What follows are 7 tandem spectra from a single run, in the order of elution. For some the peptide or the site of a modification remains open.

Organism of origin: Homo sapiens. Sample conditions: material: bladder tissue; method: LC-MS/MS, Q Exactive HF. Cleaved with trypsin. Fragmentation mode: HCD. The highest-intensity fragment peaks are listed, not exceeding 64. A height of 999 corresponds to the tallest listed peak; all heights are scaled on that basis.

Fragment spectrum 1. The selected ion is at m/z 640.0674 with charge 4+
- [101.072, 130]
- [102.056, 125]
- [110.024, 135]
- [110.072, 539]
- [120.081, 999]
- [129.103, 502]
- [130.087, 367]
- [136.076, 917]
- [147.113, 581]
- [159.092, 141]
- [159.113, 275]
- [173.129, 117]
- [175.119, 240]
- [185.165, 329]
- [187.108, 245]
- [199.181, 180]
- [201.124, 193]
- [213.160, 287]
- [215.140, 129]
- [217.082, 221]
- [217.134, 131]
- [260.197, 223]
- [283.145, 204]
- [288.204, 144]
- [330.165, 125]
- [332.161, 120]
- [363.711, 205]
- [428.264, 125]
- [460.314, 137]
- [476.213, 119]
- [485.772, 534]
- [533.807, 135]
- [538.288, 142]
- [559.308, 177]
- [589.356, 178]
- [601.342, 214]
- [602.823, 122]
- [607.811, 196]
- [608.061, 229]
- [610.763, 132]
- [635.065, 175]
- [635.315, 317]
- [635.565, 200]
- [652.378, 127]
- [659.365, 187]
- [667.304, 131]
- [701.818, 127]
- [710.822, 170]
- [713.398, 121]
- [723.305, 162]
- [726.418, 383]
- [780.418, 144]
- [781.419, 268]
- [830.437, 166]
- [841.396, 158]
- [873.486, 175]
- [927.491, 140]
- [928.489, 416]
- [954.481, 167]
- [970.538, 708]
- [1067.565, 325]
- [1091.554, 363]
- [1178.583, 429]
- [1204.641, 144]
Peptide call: Q(+0.98)SQHDKIDASELSFPFHESILK (more likely than not, 75%); else QSQ(+0.98)HDKIDASELSFPFHESILK (less likely, 20%)
These differ only in where the modification sits.
Precursor neutral mass: 2556.240 Da
Peak assignments under the best match: 101.072: Imm-Q; 102.056: a1; 110.072: Imm-H; 120.081: Imm-F; 129.103: y1-H2O; 130.087: y1-NH3; 147.113: y1; 217.082: b2; 260.197: y2; 330.165: SEL internal; 332.161: SFP internal; 363.711: y6^2; 460.314: y4; 485.772: y8^2; 559.308: y9^2; 589.356: y5; 602.823: y10^2; 607.811: y21^4; 608.061: y21^4 M+1; 635.565: parent-H2O^4; 659.365: y11^2; 726.418: y6; 873.486: y7; 970.538: y8; 1204.641: y10

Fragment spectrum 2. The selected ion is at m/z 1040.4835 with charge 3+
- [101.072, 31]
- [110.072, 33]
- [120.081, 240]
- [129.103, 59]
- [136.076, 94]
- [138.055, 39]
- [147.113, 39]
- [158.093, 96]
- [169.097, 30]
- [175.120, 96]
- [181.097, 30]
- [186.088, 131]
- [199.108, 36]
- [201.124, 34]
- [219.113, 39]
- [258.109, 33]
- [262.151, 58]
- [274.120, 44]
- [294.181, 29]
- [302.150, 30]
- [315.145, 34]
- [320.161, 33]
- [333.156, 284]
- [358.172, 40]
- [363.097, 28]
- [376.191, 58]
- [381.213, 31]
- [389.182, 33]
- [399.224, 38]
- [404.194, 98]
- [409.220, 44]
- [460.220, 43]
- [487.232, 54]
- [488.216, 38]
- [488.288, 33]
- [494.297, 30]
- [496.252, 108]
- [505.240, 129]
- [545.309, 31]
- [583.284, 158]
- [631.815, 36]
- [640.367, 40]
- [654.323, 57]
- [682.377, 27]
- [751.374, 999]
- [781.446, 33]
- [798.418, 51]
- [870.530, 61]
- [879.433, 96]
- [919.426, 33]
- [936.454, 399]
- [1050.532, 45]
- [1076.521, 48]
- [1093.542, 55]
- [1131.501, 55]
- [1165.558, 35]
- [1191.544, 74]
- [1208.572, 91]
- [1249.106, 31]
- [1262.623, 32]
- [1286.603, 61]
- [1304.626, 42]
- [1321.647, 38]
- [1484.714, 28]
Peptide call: NAFATPTISLQESC(+57.02)DYLDR(+0.98)GQPASSFSR (almost certain, 99%)
PTMs: carbamidomethylation on C14 and citrullination on R19; Share of listed intensity explained: 83%; Cleavages seen: 17 of 27; Precursor neutral mass: 3118.429 Da
Peak assignments: 101.072: Imm-Q; 120.081: Imm-F; 136.076: Imm-Y; 158.093: a2; 169.097: PA internal; 175.120: y1; 181.097: TP-H2O internal; 186.088: b2; 199.108: TP internal; 201.124: IS internal; 219.113: AF internal; 258.109: QE internal; 262.151: y2; 302.150: FAT-H2O internal; 315.145: b3-H2O; 320.161: FAT internal; 333.156: b3; 363.097: SC(+57.02)D internal; 376.191: y7^2; 399.224: PTIS internal; 404.194: b4; 409.220: y3; 460.220: y9-NH3^2; 487.232: b5-H2O; 488.216: b5-NH3; 496.252: y4; 505.240: b5; 583.284: y5; 640.367: PTISLQ internal; 654.323: y6; 751.374: y7; 798.418: b8-H2O; 879.433: y8; 919.426: y9-NH3; 936.454: y9; 1076.521: y10-NH3; 1093.542: y10; 1191.544: y11-NH3; 1208.572: y11; 1304.626: y12-NH3; 1321.647: y12; 1484.714: y13

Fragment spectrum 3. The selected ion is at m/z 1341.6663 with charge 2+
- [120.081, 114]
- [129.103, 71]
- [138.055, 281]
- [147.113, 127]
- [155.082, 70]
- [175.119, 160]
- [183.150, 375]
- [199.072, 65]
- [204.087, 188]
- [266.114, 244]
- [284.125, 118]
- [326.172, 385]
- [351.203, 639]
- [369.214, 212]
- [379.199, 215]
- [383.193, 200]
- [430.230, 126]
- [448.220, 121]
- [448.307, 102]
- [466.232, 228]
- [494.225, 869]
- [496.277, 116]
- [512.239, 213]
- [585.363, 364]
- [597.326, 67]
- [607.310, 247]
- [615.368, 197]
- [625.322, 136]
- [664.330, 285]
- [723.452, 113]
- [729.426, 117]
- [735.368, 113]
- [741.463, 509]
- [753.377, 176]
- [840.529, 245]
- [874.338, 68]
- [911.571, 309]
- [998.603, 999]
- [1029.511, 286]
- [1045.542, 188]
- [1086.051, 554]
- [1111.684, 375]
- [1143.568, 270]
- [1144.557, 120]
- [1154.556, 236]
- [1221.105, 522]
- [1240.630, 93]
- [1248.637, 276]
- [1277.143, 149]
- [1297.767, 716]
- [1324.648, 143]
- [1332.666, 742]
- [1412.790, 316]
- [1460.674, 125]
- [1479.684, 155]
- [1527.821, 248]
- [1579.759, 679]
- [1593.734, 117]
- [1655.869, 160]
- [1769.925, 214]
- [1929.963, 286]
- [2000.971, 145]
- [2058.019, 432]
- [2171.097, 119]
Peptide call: EGPIDLGAC(+57.02)NQDDWISAVRPVIEK (almost certain, 99%)
PTMs: carbamidomethylation on C9; Share of listed intensity explained: 67%; Cleavages seen: 19 of 23; Precursor neutral mass: 2681.318 Da
Peak assignments: 129.103: y1-H2O; 147.113: y1; 155.082: GP internal; 266.114: b3-H2O; 284.125: b3; 326.172: PID internal; 379.199: b4-H2O; 383.193: GPID internal; 494.225: b5-H2O; 496.277: PIDLG internal; 512.239: b5; 585.363: y5; 597.326: a6; 607.310: b6-H2O; 625.322: b6; 664.330: b7-H2O; 723.452: y6-H2O; 735.368: b8-H2O; 741.463: y6; 753.377: b8; 840.529: y7; 911.571: y8; 998.603: y9; 1029.511: y18^2; 1086.051: y19^2; 1111.684: y10; 1143.568: y20^2; 1248.637: y22^2; 1277.143: y23^2; 1297.767: y11; 1332.666: parent-H2O^2; 1412.790: y12; 1527.821: y13; 1655.869: y14; 1769.925: y15; 1929.963: y16; 2058.019: y18; 2171.097: y19

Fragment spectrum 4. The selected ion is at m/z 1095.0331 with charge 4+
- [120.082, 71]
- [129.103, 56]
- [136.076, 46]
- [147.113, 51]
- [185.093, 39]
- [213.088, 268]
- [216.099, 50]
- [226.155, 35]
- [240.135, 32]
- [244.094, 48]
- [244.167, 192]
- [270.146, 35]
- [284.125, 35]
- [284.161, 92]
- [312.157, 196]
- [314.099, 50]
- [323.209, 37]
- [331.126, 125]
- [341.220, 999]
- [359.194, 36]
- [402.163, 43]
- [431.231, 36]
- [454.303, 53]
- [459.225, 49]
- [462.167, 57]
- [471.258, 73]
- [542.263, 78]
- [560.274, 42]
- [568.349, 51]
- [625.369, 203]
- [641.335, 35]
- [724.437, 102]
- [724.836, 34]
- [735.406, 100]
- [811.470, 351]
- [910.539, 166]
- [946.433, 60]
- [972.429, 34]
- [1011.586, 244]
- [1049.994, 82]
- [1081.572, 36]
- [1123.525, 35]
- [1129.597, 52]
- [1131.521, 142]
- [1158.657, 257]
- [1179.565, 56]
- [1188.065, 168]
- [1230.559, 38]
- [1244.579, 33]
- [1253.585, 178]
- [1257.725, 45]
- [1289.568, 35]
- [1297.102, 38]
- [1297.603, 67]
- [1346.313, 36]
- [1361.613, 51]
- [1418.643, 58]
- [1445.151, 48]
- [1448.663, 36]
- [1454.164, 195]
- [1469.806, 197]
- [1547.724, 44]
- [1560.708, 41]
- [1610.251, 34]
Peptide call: EKEEAQQEYLEAVTQGHGAYLMSQDAPDVFTVSVGNLPPK picked at isotope +1 (highly likely, 90%)
PTMs: none; Share of listed intensity explained: 87%; Cleavages seen: 22 of 39; Precursor neutral mass: 4376.103 Da (M+1 peak)
Peak assignments: 120.082: Imm-F; 129.103: y1-H2O; 136.076: Imm-Y; 147.113: y1; 185.093: b3-H2O^2; 213.088: PD internal; 216.099: SQ internal; 226.155: y2-H2O; 240.135: b2-H2O; 244.094: QD internal; 244.167: y2; 284.125: DAP internal; 312.157: PDV internal; 323.209: y3-H2O; 331.126: SQD internal; 341.220: y3; 359.194: a3; 402.163: SQDA internal; 454.303: y4; 459.225: PDVF internal; 462.167: MSQD internal; 560.274: PDVFT internal; 568.349: y5; 625.369: y6; 724.437: y7; 724.836: b12^2; 735.406: y14^2; 811.470: y8; 910.539: y9; 972.429: b8; 1011.586: y10; 1049.994: b19^2; 1131.521: b20^2; 1158.657: y11; 1188.065: b21^2; 1230.559: b10-H2O; 1244.579: b22-H2O^2; 1253.585: b22^2; 1257.725: y12; 1297.102: b23^2; 1297.603: b23^2 M+1; 1418.643: b25^2; 1445.151: b26-H2O^2; 1448.663: b12; 1454.164: b26^2; 1469.806: y14; 1547.724: b13

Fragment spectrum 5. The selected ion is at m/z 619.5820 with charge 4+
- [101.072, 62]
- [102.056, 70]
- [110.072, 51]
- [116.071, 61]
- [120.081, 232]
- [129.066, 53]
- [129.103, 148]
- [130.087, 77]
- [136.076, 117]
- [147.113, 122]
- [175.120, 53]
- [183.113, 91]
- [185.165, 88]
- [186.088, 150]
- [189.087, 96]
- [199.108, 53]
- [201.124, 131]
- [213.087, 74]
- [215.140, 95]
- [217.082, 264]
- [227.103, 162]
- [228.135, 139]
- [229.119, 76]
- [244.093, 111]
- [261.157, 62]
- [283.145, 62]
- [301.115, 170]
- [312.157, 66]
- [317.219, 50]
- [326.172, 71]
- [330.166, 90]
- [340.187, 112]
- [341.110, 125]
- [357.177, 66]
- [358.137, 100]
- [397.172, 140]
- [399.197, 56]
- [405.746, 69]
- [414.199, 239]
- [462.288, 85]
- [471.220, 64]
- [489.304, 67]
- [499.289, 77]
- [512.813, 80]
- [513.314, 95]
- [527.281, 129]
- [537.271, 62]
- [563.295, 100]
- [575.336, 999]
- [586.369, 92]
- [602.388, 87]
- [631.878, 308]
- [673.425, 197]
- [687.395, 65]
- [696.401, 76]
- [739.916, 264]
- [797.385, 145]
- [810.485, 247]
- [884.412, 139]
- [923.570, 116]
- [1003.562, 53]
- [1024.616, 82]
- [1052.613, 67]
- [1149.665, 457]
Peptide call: INEGIGQGDLSELPELHALTAGLK (almost certain, 99%)
PTMs: none; Share of listed intensity explained: 78%; Cleavages seen: 17 of 23; Precursor neutral mass: 2474.299 Da
Peak assignments: 101.072: Imm-Q; 102.056: Imm-E; 110.072: Imm-H; 129.066: AG internal; 129.103: y1-H2O; 130.087: y1-NH3; 147.113: y1; 183.113: LS-H2O internal; 186.088: GQ internal; 189.087: SE-CO internal; 199.108: PE-CO internal; 201.124: LS internal; 215.140: LT internal; 217.082: SE internal; 227.103: PE internal; 228.135: b2; 229.119: DL internal; 244.093: NE internal; 301.115: NEG internal; 312.157: LSE-H2O internal; 317.219: y3; 330.166: LSE internal; 340.187: ELP internal; 357.177: b3; 358.137: GQGD internal; 397.172: b4-NH3; 405.746: y8^2; 414.199: b4; 462.288: y9^2; 489.304: y5; 499.289: a5; 527.281: b5; 575.336: y11^2; 602.388: y6; 631.878: y12^2; 673.425: y7; 687.395: y13-H2O^2; 696.401: y13^2; 739.916: y14^2; 810.485: y8; 884.412: b9; 923.570: y9; 1052.613: y10; 1149.665: y11

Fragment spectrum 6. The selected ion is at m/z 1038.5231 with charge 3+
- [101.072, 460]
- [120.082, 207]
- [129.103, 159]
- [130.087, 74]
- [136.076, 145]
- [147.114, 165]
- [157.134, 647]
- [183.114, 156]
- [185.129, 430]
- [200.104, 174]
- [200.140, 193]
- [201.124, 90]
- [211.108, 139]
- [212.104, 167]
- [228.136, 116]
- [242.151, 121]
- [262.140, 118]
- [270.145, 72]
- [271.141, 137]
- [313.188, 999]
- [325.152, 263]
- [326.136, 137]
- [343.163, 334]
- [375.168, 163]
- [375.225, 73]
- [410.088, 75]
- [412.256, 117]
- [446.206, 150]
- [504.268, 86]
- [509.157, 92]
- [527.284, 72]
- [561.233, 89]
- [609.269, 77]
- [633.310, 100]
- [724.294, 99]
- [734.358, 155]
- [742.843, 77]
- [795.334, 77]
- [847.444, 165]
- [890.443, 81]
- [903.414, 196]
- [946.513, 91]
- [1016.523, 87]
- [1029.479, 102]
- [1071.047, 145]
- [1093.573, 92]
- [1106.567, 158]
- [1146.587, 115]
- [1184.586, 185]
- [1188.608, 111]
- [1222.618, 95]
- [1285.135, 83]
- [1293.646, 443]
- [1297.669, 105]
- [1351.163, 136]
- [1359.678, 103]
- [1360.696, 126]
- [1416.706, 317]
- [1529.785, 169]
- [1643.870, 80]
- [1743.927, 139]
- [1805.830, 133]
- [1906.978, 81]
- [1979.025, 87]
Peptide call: AIQVDPNYAYAYTLLGHEFVLTEELDK picked at isotope +1 (highly likely, 90%)
PTMs: none; Share of listed intensity explained: 71%; Cleavages seen: 21 of 26; Precursor neutral mass: 3112.547 Da (M+1 peak)
Peak assignments: 101.072: Imm-Q; 120.082: Imm-F; 129.103: y1-H2O; 130.087: y1-NH3; 136.076: Imm-Y; 147.114: y1; 157.134: a2; 185.129: b2; 200.140: QV-CO internal; 212.104: PN internal; 228.136: QV internal; 242.151: IQ internal; 262.140: y2; 313.188: b3; 343.163: QVD internal; 375.168: PNY internal; 375.225: y3; 412.256: b4; 446.206: PNYA internal; 504.268: y4; 527.284: b5; 609.269: PNYAY internal; 633.310: y5; 734.358: y6; 847.444: y7; 946.513: y8; 1071.047: y18^2; 1093.573: y9; 1106.567: y19^2; 1222.618: y10; 1285.135: y22-NH3^2; 1293.646: y22^2; 1351.163: y23^2; 1359.678: y11; 1416.706: y12; 1529.785: y13; 1743.927: y15; 1906.978: y16

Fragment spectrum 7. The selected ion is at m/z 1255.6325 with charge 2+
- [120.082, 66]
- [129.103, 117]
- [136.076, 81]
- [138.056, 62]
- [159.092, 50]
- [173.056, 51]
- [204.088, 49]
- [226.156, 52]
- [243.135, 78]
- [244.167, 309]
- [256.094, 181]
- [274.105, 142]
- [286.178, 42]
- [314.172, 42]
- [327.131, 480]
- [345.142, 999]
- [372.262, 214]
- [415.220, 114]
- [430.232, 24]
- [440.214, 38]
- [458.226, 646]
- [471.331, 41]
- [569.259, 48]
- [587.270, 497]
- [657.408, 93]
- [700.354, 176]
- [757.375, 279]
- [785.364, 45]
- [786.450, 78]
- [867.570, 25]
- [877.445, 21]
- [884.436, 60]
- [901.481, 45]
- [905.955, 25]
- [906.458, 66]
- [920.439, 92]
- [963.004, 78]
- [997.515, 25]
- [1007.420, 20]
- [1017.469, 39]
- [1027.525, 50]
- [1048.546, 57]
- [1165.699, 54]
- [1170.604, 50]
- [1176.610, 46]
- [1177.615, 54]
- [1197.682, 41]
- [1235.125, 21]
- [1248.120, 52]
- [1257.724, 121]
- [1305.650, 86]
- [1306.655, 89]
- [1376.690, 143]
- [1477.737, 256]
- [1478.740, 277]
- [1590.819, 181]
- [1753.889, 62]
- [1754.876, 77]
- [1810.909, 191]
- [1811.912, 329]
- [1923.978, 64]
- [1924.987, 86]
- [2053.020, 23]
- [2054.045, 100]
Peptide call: (+43.01)-ETAIELGYLTAEQFDEWVKPK (almost certain, 99%)
PTMs: carbamylation on the N-terminus; Share of listed intensity explained: 87%; Cleavages seen: 19 of 20; Precursor neutral mass: 2509.250 Da
Peak assignments: 120.082: Imm-F; 129.103: y1-H2O; 136.076: Imm-Y; 159.092: Imm-W; 173.056: b1; 226.156: y2-H2O; 243.135: IE internal; 244.167: y2; 256.094: b2-H2O; 274.105: b2; 286.178: TAI internal; 314.172: AIE internal; 327.131: b3-H2O; 345.142: b3; 372.262: y3; 415.220: TAIE internal; 430.232: a4; 440.214: b4-H2O; 458.226: b4; 471.331: y4; 569.259: b5-H2O; 587.270: b5; 657.408: y5; 700.354: b6; 757.375: b7; 786.450: y6; 877.445: y14^2; 901.481: y7; 905.955: y15^2; 920.439: b8; 1048.546: y8; 1176.610: y9; 1177.615: y9 M+1; 1305.650: y10; 1306.655: y10 M+1; 1376.690: y11; 1477.737: y12; 1478.740: y12 M+1; 1590.819: y13; 1753.889: y14; 1810.909: y15; 1811.912: y15 M+1; 1923.978: y16; 1924.987: y16 M+1; 2053.020: y17